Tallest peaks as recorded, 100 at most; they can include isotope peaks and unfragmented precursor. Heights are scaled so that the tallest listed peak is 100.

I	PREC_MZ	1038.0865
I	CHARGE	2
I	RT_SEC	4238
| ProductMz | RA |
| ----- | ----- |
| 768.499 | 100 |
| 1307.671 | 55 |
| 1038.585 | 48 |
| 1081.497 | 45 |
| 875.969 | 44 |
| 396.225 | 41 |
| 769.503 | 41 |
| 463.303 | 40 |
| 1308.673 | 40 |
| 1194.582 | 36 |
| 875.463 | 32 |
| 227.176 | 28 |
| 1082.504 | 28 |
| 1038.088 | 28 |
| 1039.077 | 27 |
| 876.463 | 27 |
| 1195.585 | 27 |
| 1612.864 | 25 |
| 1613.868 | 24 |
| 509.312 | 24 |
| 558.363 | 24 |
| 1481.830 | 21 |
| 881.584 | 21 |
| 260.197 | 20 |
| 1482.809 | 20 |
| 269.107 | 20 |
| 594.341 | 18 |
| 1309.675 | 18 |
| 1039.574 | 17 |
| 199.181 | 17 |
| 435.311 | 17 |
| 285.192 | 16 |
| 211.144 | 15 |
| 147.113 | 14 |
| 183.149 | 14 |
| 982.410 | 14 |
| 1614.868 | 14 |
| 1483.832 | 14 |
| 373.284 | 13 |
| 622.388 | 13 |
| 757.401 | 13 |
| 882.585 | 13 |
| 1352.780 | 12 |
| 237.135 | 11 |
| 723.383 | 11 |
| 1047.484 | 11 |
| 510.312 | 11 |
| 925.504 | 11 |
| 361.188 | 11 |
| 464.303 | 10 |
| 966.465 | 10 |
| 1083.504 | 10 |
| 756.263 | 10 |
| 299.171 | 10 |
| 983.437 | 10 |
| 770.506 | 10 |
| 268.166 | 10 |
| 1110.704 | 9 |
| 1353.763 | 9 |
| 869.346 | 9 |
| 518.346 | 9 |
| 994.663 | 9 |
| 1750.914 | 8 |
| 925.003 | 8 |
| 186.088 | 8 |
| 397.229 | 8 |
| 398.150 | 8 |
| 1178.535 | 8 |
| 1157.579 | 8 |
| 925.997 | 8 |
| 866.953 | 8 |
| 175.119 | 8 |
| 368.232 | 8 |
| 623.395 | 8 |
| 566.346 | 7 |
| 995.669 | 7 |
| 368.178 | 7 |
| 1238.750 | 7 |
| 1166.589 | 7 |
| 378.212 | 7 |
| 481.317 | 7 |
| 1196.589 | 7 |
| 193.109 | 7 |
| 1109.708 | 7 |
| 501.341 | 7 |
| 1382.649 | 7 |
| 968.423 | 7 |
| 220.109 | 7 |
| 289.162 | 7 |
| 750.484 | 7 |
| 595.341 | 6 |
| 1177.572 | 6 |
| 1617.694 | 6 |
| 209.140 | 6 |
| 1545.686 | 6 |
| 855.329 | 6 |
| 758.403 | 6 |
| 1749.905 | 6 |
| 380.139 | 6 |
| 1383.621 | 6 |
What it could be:
- ILVHMENEDILPLGQILK (confident, 99%)
Mods: none | Chemical formula: C94H159N23O27S | Theoretical neutral mass: 2074.1496 Da | Share of listed intensity explained: 80% | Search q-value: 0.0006 | Peptide ends: one end was not made by the enzyme | Residues whose order the peaks leave open: P12-L13
Explained peaks: 147.113 y1+ | 260.197 y2+ | 373.284 y3+ | 501.341 y4+ | 558.363 y5+ | 768.499 y7+ | 881.584 y8+ | 994.663 y9+ | 1109.708 y10+ | 1238.750 y11+ | 1352.780 y12+ | 1481.830 y13+ | 1612.864 y14+ | 1749.905 y15+ | 875.463 y15++ | 925.003 y16++ | 227.176 b2+ | 463.303 b4+ | 594.341 b5+ | 723.383 b6+ | 966.465 b8+ | 1081.497 b9+ | 1194.582 b10+ | 1307.671 b11+ | 866.953 y15-NH3++ | 1177.572 b10-NH3+ | 199.181 a2+ | 435.311 a4+ | 566.346 a5+ | 1166.589 a10+ | 1038.088 precursor++ | 183.149 LP-CO internal | 186.088 GQ internal | 209.140 VH-CO internal | 211.144 LP internal | 237.135 VH internal | 268.166 PLG internal | 269.107 HM internal | 299.171 LGQ internal | 368.178 VHM internal | 380.139 HME-H2O internal | 396.225 PLGQ internal | 398.150 HME internal | 509.312 PLGQI internal | 622.388 PLGQIL internal | 397.229 PLGQ internal iso1 | 464.303 b4+ iso1 | 510.312 PLGQI internal iso1 | 595.341 b5+ iso1 | 623.395 PLGQIL internal iso1 | 769.503 y7+ iso1 | 770.506 y7+ iso2 | 875.969 y15++ iso1 | 876.463 y15++ iso2 | 882.585 y8+ iso1 | 925.504 y16++ iso1 | 995.669 y9+ iso1 | 1038.585 precursor++ iso1 | 1082.504 b9+ iso1 | 1083.504 b9+ iso2 | 1195.585 b10+ iso1 | 1196.589 b10+ iso2 | 1308.673 b11+ iso1 | 1309.675 b11+ iso2 | 1613.868 y14+ iso1 | 1614.868 y14+ iso2 | 1750.914 y15+ iso1

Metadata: Enzymatic digestion was performed using trypsin. The technique used to fragment the peptides was HCD.